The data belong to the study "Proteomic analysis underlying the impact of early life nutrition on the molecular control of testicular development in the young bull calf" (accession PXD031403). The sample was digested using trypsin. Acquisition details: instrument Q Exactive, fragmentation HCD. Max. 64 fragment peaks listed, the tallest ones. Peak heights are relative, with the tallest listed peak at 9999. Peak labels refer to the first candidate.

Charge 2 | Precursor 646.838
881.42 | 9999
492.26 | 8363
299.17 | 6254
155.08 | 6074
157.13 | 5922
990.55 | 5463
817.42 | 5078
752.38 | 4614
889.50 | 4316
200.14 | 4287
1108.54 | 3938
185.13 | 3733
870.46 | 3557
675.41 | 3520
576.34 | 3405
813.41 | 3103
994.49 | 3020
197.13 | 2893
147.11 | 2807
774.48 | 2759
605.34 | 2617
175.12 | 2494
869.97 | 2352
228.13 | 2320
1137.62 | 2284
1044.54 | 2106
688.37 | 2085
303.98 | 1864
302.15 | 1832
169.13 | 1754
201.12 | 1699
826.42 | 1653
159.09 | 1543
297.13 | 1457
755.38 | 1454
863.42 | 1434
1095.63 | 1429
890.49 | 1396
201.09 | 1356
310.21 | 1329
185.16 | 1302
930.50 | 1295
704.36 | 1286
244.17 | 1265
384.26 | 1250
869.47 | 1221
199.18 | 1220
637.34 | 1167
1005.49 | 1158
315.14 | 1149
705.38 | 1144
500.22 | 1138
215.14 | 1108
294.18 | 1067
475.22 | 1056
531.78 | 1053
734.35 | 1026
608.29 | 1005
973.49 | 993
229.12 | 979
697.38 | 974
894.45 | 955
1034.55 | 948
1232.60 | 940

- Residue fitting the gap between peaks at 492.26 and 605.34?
  It works out to 113.08, which fits leucine or isoleucine (L/I) (residue mass 113.08).

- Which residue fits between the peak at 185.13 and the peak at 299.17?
  The gap is 114.04, which matches asparagine (N), residue mass 114.04.

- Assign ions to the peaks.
  175.12: y(1)
492.26: y(4)
605.34: y(5)
752.38: y(6)
881.42: y(7)
994.49: y(8)
1108.54: y(9)
185.13: b(2)
299.17: b(3)
475.22: y(4)-NH3
817.42: y(7)-CH4SO
863.42: y(7)-H2O
930.50: y(8)-CH4SO
1044.54: y(9)-CH4SO
157.13: a(2)

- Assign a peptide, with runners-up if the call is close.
  #1 ALNIEM(ox)LPGYR (very strong, 99%)
Another precursor seems to contribute: GPFTDVVTTNLK (2+), giving y(1) 147.11, b(2) 155.08, b(3) 302.15, y(5) 576.34, y(6) 675.41, y(8) 889.50, y(9) 990.55